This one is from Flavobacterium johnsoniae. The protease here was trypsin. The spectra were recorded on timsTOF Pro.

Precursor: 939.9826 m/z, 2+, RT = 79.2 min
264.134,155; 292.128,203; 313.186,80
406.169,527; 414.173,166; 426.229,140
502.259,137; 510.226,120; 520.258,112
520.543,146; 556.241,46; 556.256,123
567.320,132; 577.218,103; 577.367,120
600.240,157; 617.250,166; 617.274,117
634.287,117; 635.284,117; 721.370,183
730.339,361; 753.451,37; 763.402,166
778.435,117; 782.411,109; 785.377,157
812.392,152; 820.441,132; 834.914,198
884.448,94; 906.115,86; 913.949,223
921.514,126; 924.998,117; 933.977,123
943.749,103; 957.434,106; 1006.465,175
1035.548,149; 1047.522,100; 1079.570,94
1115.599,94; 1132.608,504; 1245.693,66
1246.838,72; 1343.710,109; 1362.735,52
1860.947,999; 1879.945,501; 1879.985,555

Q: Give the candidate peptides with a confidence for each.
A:
* QYNLDLPNTAGDILFGK 99%

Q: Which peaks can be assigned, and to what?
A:
577.367: y5
820.441: y8
921.514: y9
1035.548: y10
1132.608: y11
1245.693: y12
292.128: b2
406.169: b3
634.287: b5
1343.710: y13-NH3
617.250: b5-NH3
730.339: b6-NH3
264.134: a2
556.241: internal PNTAGD

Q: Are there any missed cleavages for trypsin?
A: None present.

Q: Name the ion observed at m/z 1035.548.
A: mz=1035.548; ion=y10; description=the last 10 residues (NTAGDILFGK), charge 1+

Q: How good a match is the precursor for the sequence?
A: The mass error is -0.9 ppm, as the calculated m/z is 939.9834.